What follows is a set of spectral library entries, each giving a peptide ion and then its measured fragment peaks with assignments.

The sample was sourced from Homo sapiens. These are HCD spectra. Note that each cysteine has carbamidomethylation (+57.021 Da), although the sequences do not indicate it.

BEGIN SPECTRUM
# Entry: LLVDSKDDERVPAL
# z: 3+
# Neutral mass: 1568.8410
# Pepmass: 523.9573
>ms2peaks
#1 120.082 : 5
#2 126.056 : 15
#3 129.103 : 36
#4 130.087 : 5
#5 132.103 : 7 "y_1"
#6 141.103 : 8 "internal PA-CO"
#7 147.114 : 6
#8 154.051 : 18
#9 169.098 : 22 "internal PA"
#10 171.077 : 14
#11 185.166 : 10 "internal LV-CO"
#12 187.109 : 6 "internal VD-CO"
#13 189.088 : 44
#14 198.125 : 5 "internal SK-H2O"
#15 199.182 : 100 "a_2"
#16 201.124 : 6
#17 213.161 : 5 "internal LV"
#18 215.104 : 7 "internal VD"
#19 216.136 : 18 "internal SK"
#20 217.083 : 52
#21 227.177 : 33 "b_2"
#22 228.136 : 8
#23 229.119 : 13
#24 260.199 : 9
#25 263.141 : 6
#26 286.152 : 4 "internal ER"
#27 300.194 : 31 "y_3"
#28 313.153 : 7 "internal DSK-H2O"
#29 328.188 : 12 "internal LVD"
#30 331.163 : 5 "internal DSK"
#31 341.221 : 9
#32 342.201 : 6
#33 370.248 : 11
#34 371.230 : 10
#35 388.258 : 9
#36 446.191 : 7 "internal DSKD"
#37 456.247 : 9
#38 485.755 : 5
#39 487.327 : 16
#40 499.752 : 6
#41 521.786 : 10 "y_9++"
#42 553.314 : 6
#43 555.367 : 13 "y_5"
#44 565.299 : 27 "y_10++"
#45 569.334 : 8
#46 600.412 : 24
#47 622.814 : 11 "y_11++"
#48 660.284 : 6
#49 663.343 : 5 "y_12-H2O++"
#50 666.398 : 6 "y_6-H2O"
#51 672.348 : 19 "y_12++"
#52 684.408 : 54 "y_6"
#53 715.441 : 35
#54 728.887 : 6 "y_13++"
#55 799.435 : 21 "y_7"
#56 828.525 : 27
#57 830.398 : 6
#58 914.463 : 47 "y_8"
#59 945.432 : 9
#60 998.497 : 5
#61 1016.502 : 8
#62 1042.564 : 5 "y_9"
#63 1044.503 : 8
#64 1129.595 : 7 "y_10"
END SPECTRUM
Probability correct: 99%